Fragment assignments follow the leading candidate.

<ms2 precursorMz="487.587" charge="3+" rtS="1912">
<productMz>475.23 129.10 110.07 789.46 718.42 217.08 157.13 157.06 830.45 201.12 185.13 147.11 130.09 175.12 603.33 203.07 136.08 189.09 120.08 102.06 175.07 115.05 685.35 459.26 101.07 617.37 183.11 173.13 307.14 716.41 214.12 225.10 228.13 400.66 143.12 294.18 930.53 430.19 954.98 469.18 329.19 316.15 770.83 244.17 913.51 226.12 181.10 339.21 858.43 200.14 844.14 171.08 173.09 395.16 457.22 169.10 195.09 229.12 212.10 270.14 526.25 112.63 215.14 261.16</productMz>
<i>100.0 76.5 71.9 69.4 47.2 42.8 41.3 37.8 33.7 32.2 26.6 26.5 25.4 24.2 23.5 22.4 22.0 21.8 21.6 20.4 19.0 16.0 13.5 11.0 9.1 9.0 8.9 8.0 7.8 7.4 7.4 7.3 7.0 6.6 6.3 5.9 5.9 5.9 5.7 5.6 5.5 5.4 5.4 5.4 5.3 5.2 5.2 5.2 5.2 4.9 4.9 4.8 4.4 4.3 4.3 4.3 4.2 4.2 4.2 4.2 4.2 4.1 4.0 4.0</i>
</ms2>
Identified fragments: 475.23 [y4] | 129.10 [y1-H2O] | 830.45 [y7] | 147.11 [y1] | 130.09 [y1-NH3] | 603.33 [y5] | 203.07 [b2] | 102.06 [imm. E] | 175.07 [a2] | 307.14 [y2] | 716.41 [y6] | 430.19 [internal SEVN] | 316.15 [b3] | 858.43 [b8] | 457.22 [y4-H2O]
Sequences that fit:
1) SDISEVNLKPAC[Carbamidomethyl]K, probability 99%
Monoisotopic mass: 1459.7341 Da; Matched intensity: 36%; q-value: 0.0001; Observed mass: 1459.739 Da

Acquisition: The sample under study is from Schistosoma mansoni. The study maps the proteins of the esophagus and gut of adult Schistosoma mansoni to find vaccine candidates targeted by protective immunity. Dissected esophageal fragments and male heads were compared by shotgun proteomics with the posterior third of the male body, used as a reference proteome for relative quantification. Experimental condition: material: esophageal fragment; time: adult, 45 days after mouse infection. Proteins were proteolysed with trypsin.